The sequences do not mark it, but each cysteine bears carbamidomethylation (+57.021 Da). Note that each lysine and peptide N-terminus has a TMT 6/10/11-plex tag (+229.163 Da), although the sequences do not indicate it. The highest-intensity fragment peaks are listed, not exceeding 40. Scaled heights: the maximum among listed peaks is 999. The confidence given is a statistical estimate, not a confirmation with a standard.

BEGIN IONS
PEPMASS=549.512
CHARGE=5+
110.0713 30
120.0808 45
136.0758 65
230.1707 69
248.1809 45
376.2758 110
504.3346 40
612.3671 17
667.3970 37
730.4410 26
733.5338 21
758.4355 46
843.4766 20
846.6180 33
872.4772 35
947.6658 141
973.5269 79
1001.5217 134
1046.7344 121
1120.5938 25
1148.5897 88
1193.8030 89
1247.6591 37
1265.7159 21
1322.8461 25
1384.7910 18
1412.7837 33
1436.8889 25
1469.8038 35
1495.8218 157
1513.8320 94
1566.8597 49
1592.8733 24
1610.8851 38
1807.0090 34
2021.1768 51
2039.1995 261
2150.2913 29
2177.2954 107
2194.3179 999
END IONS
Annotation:
y1 376.2758
y2 504.3346
y3 667.3970
b7 1265.7159
b8 1412.7837
b9 1513.8320
b10 1610.8851
b12 1807.0090
b9-H2O 1495.8218
b10-H2O 1592.8733
a8 1384.7910
immonium H 110.0713
immonium F 120.0808
immonium Y 136.0758
tag ion 230.1707
Putative peptide: AHHFGKEFTPPVQAAYQK
Match probability: 90%
Alternative assignments: none
Mods: only the fixed ones; Chemical formula: C120[13C]12H198N29[15N]3O31; Calculated mass: 2742.5214 Da; Explained intensity: 24%; Bonds covered: 8 of 17; Termini: one end was not made by the enzyme

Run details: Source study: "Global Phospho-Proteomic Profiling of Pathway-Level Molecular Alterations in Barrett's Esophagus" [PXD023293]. Origin (species): Homo sapiens. Recorded for this sample: material: esophageal biopsy; multiplexed: Barrett's esophagus, paired adjacent normal and non-Barrett's control biopsies. The enzyme used for digestion was trypsin. The measurements were made on Q Exactive HF-X. Fragment peaks have been charge-reduced to 1+ wherever their charge could be determined.